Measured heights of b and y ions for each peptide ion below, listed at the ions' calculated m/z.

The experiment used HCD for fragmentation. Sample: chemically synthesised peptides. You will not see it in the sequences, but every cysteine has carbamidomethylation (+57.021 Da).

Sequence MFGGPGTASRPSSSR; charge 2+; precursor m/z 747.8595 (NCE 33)
175.119: 64 (y_1)
262.151: 6 (y_2)
279.116: 23 (b_2)
336.138: 17 (b_3)
349.183: 6 (y_3)
393.159: 13 (b_4)
533.268: 100 (y_5)
551.784: 33 (y_11++)
580.294: 13 (y_12++)
608.805: 46 (y_13++)
682.339: 20 (y_14++)
847.438: 7 (y_8)
962.451: 36 (b_10)
1146.536: 10 (b_12)
1216.603: 7 (y_13)
1320.600: 27 (b_14)

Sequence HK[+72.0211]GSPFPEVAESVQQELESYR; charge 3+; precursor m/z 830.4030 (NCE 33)
175.119: 16 (y_1)
290.148: 4 (b_5++)
338.182: 25 (y_2)
363.682: 1 (b_6++)
395.204: 1 (b_3)
412.208: 6 (b_7++)
425.214: 38 (y_3)
462.725: 3 (y_7++)
476.730: 18 (b_8++)
482.236: 14 (b_4)
526.264: 24 (b_9++)
554.257: 28 (y_4)
561.783: 13 (b_10++)
579.289: 2 (b_5)
626.304: 4 (b_11++)
667.341: 25 (y_5)
669.820: 2 (b_12++)
726.357: 100 (b_6)
796.384: 27 (y_6)
847.413: 1 (b_15++)
882.426: 1 (y_15++)
911.934: 1 (b_16++)
924.442: 46 (y_7)
952.452: 58 (b_8)
1051.521: 24 (b_9)
1052.501: 69 (y_8)
1122.558: 15 (b_10)
1151.569: 20 (y_9)
1238.601: 34 (y_10)
1251.600: 10 (b_11)
1338.632: 6 (b_12)
1367.644: 23 (y_11)
1437.701: 6 (b_13)
1438.681: 25 (y_12)
1537.749: 3 (y_13)
1565.759: 4 (b_14)
1666.792: 2 (y_14)

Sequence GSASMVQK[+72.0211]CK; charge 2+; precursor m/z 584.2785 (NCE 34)
145.061: 61 (b_2)
147.113: 100 (y_1)
216.098: 28 (b_3)
303.130: 30 (b_4)
434.170: 19 (b_5)
512.252: 8 (y_8++)
533.239: 9 (b_6)
952.459: 9 (y_7)
1021.444: 16 (b_9)
1023.496: 57 (y_8)